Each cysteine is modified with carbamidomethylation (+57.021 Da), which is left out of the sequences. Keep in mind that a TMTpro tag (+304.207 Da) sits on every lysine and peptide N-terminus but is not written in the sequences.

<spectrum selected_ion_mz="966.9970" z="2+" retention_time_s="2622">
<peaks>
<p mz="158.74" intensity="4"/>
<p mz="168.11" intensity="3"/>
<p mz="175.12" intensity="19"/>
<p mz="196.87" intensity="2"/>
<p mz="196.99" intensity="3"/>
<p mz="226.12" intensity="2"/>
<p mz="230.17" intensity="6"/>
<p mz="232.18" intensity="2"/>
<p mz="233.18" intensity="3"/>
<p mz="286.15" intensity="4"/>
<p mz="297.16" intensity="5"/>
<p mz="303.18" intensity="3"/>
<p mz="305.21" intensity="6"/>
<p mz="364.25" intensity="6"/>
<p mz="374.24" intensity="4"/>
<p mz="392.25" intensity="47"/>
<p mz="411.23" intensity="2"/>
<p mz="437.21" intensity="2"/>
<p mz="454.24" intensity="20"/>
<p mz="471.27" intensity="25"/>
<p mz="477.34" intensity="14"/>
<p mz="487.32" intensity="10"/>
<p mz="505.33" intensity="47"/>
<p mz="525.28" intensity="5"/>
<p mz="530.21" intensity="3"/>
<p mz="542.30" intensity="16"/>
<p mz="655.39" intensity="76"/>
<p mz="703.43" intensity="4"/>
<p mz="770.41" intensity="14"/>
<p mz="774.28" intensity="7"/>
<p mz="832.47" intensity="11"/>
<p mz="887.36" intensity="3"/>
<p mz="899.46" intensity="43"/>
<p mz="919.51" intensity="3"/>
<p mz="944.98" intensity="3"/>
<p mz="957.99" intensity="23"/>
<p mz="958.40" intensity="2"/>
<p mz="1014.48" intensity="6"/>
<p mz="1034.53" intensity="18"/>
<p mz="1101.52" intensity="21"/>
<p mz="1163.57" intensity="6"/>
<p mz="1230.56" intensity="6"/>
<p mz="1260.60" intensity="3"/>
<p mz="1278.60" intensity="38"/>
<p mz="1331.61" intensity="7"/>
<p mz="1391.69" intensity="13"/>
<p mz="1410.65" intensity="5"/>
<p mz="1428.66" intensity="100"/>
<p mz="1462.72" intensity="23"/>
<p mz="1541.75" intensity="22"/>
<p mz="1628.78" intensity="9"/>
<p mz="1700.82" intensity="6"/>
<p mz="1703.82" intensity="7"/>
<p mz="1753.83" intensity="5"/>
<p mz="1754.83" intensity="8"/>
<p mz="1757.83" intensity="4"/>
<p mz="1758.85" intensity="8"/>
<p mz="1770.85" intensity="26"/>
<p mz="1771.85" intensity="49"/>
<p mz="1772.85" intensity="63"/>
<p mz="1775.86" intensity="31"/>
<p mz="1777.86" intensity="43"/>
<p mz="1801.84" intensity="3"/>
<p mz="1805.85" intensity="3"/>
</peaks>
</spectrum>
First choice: SLPTESDEDIAPAQR, probability 0.99
Monoisotopic mass: 1931.9761 Da | Mass error: +1.7 ppm | Bond coverage: 13 of 14 | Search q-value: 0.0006 | Source protein: AP-3 complex subunit delta-1 (Ap3d1, O54774) | Observed mass: 1931.979 Da | Residues whose order the peaks leave open: P12-A13
Ion assignments: y1 175.12, y2-NH3 286.15, internal-PAQ 297.16, y2 303.18, tag ion 305.21, a1 364.25, b1 392.25, y4-NH3 454.24, y4 471.27, a2 477.34, b2-H2O 487.32, b2 505.33, y5-NH3 525.28, internal-PTESD 530.21, y5 542.30, y6 655.39, b4 703.43, y7 770.41, b5 832.47, y8 899.46, b6 919.51, p-H2O++ 957.99, y9 1014.48, b7 1034.53, y10 1101.52, b8 1163.57, y11 1230.56, b9-H2O 1260.60, b9 1278.60, y12 1331.61, b10 1391.69, y13-H2O 1410.65, y13 1428.66, b11 1462.72, y14 1541.75

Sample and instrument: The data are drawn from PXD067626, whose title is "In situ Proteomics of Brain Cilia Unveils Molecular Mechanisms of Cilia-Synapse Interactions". The biological material was derived from Mus musculus. Recorded for this sample: extract: streptavidin-enriched biotinylated proteins; fraction: fraction 1. Proteolytic enzyme: trypsin. The method of fragmentation was HCD.